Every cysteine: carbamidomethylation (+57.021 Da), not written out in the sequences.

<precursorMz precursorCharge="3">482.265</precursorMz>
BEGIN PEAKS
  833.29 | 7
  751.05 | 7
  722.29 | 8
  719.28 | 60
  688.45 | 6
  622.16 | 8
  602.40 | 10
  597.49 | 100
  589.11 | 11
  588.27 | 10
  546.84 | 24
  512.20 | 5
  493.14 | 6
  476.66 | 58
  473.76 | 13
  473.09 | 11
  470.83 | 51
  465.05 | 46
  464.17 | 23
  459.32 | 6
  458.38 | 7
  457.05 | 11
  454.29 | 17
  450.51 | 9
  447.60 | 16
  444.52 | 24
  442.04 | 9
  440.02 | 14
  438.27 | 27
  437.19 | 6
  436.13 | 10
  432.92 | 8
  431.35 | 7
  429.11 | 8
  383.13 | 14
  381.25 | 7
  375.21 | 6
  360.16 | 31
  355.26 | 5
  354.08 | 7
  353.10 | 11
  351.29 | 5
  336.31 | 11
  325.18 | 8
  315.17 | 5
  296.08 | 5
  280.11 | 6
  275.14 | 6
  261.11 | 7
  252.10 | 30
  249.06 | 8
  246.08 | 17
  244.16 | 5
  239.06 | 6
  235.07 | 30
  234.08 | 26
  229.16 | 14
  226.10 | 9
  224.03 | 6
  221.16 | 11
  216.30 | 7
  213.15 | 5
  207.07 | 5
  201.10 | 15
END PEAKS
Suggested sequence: NHTVDRPIHSLR (98%)
PTMs: none | Chemical formula: C61H101N23O18 | Calculated mass: 1443.7695 Da | Matched intensity: 36% | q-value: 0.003 | Neutral mass: 1443.773 Da | Residues whose order the peaks leave open: V4-D5, P7-I8, S10-R12
Fragment assignments: a2 at 224.03; b2-H2O at 234.08; b2-NH3 at 235.07; b2 at 252.10; a3 at 325.18; b3 at 353.10; y3 at 375.21; y7^2 at 440.02; y11^3 at 444.52; prec-H2O^3 at 476.66; y4 at 512.20; y9^2 at 546.84; y10^2 at 597.49; y6 at 722.29

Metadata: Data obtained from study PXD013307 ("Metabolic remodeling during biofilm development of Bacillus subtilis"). Sample origin: Bacillus subtilis subsp. subtilis NCIB 3610 = ATCC 6051 = DSM 10. Sample conditions: strain: NCIB 3610; material: pellicle biofilm cells; time: 28 h. Digestion: trypsin. Fragmentation | HCD. The fragment scans are low resolution (about ±0.5 m/z).